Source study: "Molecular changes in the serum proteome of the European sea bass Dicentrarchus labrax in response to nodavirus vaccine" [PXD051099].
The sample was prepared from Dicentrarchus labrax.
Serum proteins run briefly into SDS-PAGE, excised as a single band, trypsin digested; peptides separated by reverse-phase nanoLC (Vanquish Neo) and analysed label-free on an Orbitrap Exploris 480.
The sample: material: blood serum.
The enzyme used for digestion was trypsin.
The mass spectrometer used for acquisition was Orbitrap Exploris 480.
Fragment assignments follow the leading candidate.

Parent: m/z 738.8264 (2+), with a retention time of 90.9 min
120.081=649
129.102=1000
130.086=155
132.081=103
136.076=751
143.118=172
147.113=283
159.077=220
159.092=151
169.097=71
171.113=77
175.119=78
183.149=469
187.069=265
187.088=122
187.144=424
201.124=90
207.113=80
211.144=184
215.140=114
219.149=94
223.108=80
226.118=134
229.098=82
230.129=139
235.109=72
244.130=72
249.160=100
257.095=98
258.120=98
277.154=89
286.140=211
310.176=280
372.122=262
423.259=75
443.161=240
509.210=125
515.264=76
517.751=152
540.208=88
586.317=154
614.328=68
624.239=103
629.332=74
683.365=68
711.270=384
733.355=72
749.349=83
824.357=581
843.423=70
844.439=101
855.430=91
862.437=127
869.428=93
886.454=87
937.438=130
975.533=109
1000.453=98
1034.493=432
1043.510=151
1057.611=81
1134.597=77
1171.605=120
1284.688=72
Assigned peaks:
175.12 → y1 +R
509.21 → y4 +SSC(cam)
624.24 → y5 +D
711.27 → y6 +S
824.36 → y7 +L
937.44 → y8 +I
1034.49 → y9 +P
517.75 → y9^2
257.10 → b2 +C(pyrocam)L
372.12 → b3 +D
443.16 → b4 +A
540.21 → b5 +P
229.10 → a2
Proposed sequence: C(pyrocam)LDAPILSDSSC(cam)R (fair)
Precursor neutral mass: 1475.638 Da